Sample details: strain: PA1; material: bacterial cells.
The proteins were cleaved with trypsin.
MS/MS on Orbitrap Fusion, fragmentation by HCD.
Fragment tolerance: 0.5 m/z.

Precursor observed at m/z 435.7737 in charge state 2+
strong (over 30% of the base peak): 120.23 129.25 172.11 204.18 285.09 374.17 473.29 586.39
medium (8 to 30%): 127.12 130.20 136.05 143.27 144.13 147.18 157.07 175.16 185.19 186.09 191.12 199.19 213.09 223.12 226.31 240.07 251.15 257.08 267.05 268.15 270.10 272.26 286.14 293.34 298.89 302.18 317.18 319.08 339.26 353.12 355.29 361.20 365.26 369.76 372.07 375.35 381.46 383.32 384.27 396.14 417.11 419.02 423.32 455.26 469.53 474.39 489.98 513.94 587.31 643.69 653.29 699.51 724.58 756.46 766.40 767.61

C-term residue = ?
Lysine [K].

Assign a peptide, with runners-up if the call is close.
NGLIVGIGK (0.99)

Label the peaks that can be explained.
147.18: y1
204.18: y2
317.18: y3
374.17: y4
473.29: y5
586.39: y6
699.51: y7
756.46: y8
172.11: b2
285.09: b3
267.05: b3-H2O
268.15: b3-NH3
257.08: a3
375.35: y4 isotope
474.39: y5 isotope
587.31: y6 isotope

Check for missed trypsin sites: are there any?
No, none.

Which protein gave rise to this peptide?
Urease subunit alpha (ureC, A0A1S1P8W5), residues 93 to 101.

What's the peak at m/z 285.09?
The peak at m/z 285.09 comes from b3, that is, the first 3 residues (NGL), charge 1+.

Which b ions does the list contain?
b2 and b3.